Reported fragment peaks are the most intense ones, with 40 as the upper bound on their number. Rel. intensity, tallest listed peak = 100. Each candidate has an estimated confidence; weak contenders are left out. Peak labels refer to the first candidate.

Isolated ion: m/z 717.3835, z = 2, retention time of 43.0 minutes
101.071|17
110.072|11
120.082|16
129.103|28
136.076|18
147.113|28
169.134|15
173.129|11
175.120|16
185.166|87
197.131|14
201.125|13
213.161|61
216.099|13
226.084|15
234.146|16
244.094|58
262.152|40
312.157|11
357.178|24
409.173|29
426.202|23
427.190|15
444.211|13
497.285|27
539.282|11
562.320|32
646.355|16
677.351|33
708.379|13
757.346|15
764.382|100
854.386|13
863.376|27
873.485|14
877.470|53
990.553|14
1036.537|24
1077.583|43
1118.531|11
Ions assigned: y1 (147.113), y2 (234.146), y6 (562.320), y7 (677.351), y8 (764.382), y9 (877.470), y10 (990.553), y11 (1077.583), b2 (244.094), b3 (357.178), b4 (444.211), y1-H2O (129.103), b2-H2O (226.084), b4-H2O (426.202), b4-NH3 (427.190), a1 (101.071), a2 (216.099), precursor-H2O++ (708.379), internal IS-CO (173.129), internal IS (201.125)
Peptide: QDISLISN[Deamidated]GGTLSK, probability 99%
PTMs: deamidation on N8; Elemental formula: C60H104N16O24; Matched intensity: 54%; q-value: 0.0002; Source protein: Saccharolysin (PRD1, P25375); Measured neutral mass: 1432.752 Da; Residues the ladder does not order: Q1-D2, G9-L12

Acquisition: The material is from Saccharomyces cerevisiae. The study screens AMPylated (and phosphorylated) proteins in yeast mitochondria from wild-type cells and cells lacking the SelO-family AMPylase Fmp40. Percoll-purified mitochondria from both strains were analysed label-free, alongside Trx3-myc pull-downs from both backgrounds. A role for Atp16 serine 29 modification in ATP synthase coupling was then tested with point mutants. The sample was digested using trypsin. Tandem mass spectra were obtained by HCD.